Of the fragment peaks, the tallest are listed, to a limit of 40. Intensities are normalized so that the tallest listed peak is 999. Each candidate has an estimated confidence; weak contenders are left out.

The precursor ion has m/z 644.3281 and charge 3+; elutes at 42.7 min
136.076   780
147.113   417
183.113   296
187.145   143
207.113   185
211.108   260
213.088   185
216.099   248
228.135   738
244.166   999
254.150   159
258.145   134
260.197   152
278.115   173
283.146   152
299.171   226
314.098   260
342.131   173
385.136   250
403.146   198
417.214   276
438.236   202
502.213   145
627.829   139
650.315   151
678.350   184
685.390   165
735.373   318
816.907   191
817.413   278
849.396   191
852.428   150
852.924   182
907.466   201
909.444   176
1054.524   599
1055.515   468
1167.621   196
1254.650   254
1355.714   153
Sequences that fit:
* LNAYNTSLFTRPDYQK: confident
PTMs: none
Formula: C87H131N23O27
Theoretical neutral mass: 1929.9585 Da
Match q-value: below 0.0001
Observed mass: 1929.962 Da
Interpreted peaks: 136.076 [Imm-Y]; 147.113 [y1]; 211.108 [b2-17]; 213.088 [internal PD]; 216.099 [internal NT]; 228.135 [b2]; 258.145 [y2-17]; 278.115 [internal YN]; 299.171 [b3]; 438.236 [y3]; 627.829 [y10^2]; 650.315 [y5]; 678.350 [y11^2]; 735.373 [y12^2]; 816.907 [y13^2]; 817.413 [y13^2+i]; 852.428 [y14^2]; 852.924 [y14^2+i]; 907.466 [y7]; 909.444 [y15^2]; 1054.524 [y8]; 1167.621 [y9]; 1254.650 [y10]

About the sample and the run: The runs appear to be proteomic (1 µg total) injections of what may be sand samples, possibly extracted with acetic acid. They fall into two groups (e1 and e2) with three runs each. The peptides come from proteins digested with trypsin. Fragmentation mode: HCD.